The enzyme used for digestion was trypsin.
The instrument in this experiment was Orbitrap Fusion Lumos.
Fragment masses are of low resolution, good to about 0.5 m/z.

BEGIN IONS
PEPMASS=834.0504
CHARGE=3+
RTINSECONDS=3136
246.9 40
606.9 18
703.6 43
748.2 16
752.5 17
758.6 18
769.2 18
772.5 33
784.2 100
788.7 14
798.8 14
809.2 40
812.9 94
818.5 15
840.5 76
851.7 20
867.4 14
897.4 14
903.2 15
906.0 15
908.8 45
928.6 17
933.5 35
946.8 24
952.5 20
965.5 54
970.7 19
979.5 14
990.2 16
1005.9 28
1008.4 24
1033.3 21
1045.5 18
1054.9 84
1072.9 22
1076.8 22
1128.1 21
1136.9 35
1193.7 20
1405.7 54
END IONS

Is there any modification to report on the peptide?
The answer is no.

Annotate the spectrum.
703.6 y12^2, 752.5 b13-H2O^2 or y19^3, 851.7 y7, 906.0 y15^2, 970.7 y16^2, 979.5 y8, 1005.9 y17^2, 1008.4 b17^2, 1054.9 y18^2, 1076.8 b18^2, 1128.1 y19^2, 1193.7 y10, 1405.7 y12

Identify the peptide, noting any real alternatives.
MNFPAEEEFPDLTKHNNHMAK (confidence 0.99)